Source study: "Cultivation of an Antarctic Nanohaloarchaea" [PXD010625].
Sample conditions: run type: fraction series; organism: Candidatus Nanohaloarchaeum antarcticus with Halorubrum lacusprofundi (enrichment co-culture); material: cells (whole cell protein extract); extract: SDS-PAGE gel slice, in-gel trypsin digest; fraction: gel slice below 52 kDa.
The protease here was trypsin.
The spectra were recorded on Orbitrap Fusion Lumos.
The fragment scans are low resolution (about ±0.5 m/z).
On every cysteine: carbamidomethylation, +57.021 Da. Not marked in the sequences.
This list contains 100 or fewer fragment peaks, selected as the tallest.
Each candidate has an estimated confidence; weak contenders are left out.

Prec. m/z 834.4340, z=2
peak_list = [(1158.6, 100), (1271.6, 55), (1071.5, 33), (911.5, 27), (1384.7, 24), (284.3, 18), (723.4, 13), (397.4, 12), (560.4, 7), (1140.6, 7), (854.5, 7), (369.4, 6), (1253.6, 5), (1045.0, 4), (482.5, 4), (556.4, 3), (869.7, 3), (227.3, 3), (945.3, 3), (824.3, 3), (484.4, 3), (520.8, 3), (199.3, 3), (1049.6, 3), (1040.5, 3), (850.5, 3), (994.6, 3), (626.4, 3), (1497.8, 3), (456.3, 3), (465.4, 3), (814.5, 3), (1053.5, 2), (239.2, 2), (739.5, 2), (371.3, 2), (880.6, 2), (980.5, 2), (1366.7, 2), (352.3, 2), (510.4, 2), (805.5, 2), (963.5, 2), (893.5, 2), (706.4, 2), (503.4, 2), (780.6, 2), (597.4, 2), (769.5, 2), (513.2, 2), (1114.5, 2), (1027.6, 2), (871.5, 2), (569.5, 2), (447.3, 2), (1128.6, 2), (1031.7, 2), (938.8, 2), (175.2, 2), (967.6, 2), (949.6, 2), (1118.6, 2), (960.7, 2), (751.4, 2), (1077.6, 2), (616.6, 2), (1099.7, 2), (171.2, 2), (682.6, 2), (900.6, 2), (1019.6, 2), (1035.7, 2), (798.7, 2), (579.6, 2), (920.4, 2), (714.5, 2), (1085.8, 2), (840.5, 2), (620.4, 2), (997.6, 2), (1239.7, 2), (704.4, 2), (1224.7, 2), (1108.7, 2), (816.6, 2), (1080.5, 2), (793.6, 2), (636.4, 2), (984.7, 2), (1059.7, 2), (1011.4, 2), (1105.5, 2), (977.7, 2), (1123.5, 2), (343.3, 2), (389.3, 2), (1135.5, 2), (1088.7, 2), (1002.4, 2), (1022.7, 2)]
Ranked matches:
- GLILLSCGMYGNTLR	near certain
Modified residues: only the fixed ones; Molecular formula: C72H122N20O21S2; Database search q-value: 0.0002; Neutral mass: 1666.853 Da; Residues whose order the peaks leave open: G1-L2, N12-R15
Interpreted peaks:
284.3: b3
369.4: a4
371.3: y3-H2O
397.4: b4
456.3: y8++
482.5: a5
503.4: y4
510.4: b5
560.4: y5
569.5: a6
597.4: b6
706.4: y6-NH3
723.4: y6
739.5: b7-H2O
814.5: b8
854.5: y7
893.5: y8-H2O
911.5: y8
1053.5: y9-H2O
1071.5: y9
1140.6: y10-H2O
1158.6: y10
1253.6: y11-H2O
1271.6: y11
1366.7: y12-H2O
1384.7: y12
1497.8: y13